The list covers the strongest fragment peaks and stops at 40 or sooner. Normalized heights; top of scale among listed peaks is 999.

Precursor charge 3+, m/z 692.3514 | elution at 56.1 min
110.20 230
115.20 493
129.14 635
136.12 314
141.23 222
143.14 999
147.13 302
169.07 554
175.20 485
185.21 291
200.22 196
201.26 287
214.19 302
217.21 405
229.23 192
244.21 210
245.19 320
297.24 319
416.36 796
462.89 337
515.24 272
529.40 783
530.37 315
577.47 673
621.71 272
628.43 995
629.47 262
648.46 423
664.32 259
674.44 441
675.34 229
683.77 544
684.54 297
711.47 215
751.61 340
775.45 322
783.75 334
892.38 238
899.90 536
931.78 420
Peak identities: y1 175.20, y4 416.36, y5 529.40, y6 628.43, y7 775.45, y14(2+) 783.75, y17(2+) 931.78, y17(3+) 621.71, b2 143.14, b3 214.19, y2-17 229.23, a2 115.20, imm Y 136.12, y5 M+1 530.37, y6 M+1 629.47
Possible identities:
* AAAPAKPM[Oxidation]GPNDYM[Oxidation]VIGLAR (confidence 0.90)
Mods: oxidation on M8 and oxidation on M14 | Formula: C90H147N25O27S2 | Precursor error: -0.8 ppm | Observed mass: 2074.032 Da

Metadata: The sample was digested using trypsin. MS instrument: Orbitrap Fusion Lumos. Fragment tolerance: 0.5 m/z.